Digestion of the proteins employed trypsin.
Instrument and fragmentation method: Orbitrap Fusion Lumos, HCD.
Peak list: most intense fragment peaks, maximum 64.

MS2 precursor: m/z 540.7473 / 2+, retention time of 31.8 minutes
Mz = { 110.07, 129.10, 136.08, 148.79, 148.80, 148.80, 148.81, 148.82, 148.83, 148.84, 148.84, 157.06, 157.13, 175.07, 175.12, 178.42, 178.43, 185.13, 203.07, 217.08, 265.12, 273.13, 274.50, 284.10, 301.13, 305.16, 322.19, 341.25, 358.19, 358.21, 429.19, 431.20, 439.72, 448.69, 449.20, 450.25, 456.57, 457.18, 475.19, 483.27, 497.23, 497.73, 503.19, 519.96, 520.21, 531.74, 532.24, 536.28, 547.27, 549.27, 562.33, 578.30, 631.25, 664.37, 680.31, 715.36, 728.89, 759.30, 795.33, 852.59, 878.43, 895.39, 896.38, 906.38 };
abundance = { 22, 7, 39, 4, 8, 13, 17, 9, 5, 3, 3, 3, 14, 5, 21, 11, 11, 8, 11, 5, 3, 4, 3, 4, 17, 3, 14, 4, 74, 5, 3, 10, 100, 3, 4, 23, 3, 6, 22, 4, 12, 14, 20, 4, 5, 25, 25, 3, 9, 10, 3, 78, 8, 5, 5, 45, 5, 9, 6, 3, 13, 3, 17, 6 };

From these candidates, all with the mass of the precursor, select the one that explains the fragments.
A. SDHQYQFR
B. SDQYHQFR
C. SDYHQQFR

Chosen: C (SDYHQQFR). The b and y ion matches total 10 for A, 10 for B and 14 for C.

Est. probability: 0.99
Identified fragments: H immonium (110.07); Y immonium (136.08); a2 (175.07); y1 (175.12); b2 (203.07); internal YH-CO (273.13); internal YH (301.13); y2-NH3 (305.16); y2 (322.19); y5 2+ (358.19); internal YHQ (429.19); y6-NH3 2+ (431.20); y6 2+ (439.72); y3 (450.25); a4 (475.19); y7 2+ (497.23); y7 2+ M+1 (497.73); b4 (503.19); prec-H2O 2+ (531.74); prec-NH3 2+ (532.24); y4 (578.30); b5 (631.25); y5 (715.36); b6 (759.30); y6 (878.43); b7 (906.38)